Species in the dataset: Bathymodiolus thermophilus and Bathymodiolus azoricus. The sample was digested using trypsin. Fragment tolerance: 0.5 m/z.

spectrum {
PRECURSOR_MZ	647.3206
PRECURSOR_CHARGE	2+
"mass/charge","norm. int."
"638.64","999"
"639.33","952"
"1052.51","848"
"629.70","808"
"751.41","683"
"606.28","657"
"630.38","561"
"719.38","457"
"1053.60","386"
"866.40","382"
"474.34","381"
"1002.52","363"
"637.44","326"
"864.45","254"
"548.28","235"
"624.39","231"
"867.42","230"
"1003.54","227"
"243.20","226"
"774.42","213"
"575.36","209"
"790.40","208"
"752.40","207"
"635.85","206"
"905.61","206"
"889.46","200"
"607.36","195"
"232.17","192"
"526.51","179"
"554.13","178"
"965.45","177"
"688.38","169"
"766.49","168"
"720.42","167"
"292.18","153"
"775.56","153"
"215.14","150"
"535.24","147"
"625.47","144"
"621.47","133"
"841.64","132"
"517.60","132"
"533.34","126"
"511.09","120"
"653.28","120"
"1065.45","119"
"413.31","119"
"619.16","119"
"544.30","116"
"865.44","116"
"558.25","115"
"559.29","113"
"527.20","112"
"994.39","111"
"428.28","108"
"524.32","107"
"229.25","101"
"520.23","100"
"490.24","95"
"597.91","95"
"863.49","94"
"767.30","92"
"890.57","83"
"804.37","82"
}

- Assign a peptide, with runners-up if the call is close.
  LDAQFIAEDGSK
P(correct): 99%
Alternatives: -

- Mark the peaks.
  m/z 229.25: b2
m/z 428.28: b4
m/z 533.34: y10^2+
m/z 535.24: y5
m/z 558.25: b5-NH3
m/z 575.36: b5
m/z 606.28: y6
m/z 607.36: y6 M+1
m/z 638.64: p-H2O^2+
m/z 688.38: b6
m/z 719.38: y7
m/z 720.42: y7 M+1
m/z 866.40: y8
m/z 867.42: y8 M+1
m/z 994.39: y9
m/z 1065.45: y10

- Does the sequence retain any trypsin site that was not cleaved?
  None.

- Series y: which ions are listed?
  y5, y6, y7, y8, y9 and y10.

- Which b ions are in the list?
  b2, b4, b5 and b6.

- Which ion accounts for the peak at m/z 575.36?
  The annotation at m/z 575.36 is b5, which stands for the first 5 residues (LDAQF), charge 1+.